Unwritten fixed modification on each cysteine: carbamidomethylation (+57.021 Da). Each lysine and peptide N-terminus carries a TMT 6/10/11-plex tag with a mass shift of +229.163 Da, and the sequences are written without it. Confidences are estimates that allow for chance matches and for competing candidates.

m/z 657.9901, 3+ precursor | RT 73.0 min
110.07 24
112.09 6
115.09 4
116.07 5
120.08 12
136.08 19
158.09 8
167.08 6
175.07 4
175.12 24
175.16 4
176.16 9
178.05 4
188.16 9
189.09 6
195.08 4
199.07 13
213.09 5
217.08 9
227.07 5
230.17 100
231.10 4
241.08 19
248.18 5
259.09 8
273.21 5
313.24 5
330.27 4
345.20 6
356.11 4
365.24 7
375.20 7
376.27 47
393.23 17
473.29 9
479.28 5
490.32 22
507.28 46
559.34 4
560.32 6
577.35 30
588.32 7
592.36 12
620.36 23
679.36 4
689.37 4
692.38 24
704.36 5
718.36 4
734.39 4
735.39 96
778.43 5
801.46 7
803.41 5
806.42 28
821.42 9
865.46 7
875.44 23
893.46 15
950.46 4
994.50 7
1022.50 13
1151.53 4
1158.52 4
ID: YNLDASEEEDSNK
Est. probability: 99%
Theoretical neutral mass: 1970.9475 Da; Precursor mass error: +0.5 ppm; Cleavages seen: 12 of 12; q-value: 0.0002; Protein: Zinc finger Ran-binding domain-containing protein 2 (ZRANB2, O95218); Protein positions: 183-195; Organism: Homo sapiens; Stretches of unproven order: none
Identified fragments: whole tag 230.17; b4 735.39; y1 376.27; b2 507.28; y3 577.35; b5 806.42; y4 692.38; b3 620.36; b6-H2O 875.44; y2 490.32; int EE-H2O 241.08; Y immonium 136.08; b1 393.23; b6 893.46; int SE-H2O 199.07; b7 1022.50; a3 592.36; int SE 217.08; y5 821.42; y2-NH3 473.29; int EE 259.09; a7 994.50; a1 365.24; a6 865.46; int SE-CO 189.09; y3-NH3 560.32; a5 778.43; y5-H2O 803.41; a2 479.28; y6 950.46; b4-NH3 718.36; b8 1151.53; y3-H2O 559.34; int EE-CO 231.10

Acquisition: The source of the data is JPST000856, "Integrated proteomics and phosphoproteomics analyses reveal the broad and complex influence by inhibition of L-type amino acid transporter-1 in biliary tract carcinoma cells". Origin (species): Homo sapiens. Experimental condition: strain: KKU-213; material: biliary tract cancer cells; extract: whole proteome. The peptides come from proteins digested with trypsin. MS/MS acquired on Q Exactive.